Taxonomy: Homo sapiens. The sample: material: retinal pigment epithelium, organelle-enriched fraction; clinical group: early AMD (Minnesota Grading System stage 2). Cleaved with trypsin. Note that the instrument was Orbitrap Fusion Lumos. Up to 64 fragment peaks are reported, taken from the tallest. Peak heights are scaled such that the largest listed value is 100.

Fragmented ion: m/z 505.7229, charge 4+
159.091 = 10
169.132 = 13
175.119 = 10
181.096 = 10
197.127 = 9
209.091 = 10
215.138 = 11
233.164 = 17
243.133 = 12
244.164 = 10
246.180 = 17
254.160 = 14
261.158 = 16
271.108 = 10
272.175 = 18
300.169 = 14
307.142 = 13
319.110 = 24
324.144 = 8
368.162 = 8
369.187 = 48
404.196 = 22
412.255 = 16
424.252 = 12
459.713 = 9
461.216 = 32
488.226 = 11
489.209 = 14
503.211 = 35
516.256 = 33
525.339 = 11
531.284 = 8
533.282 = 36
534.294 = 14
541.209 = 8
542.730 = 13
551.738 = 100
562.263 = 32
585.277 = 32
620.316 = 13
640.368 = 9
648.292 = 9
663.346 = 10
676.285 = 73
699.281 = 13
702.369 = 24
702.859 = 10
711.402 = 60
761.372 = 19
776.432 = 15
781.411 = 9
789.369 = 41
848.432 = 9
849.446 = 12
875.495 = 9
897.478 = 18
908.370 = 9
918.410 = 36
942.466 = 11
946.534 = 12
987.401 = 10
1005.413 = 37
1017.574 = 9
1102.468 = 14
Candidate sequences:
#1 [-17.0265]-QFAPQSLYNMMGEAYMR (35%)
Observed mass: 2018.862 Da
Fragment annotation: 175.119 y1 | 1102.468 y9 | 551.738 y9²⁺ | 542.730 y9-H2O²⁺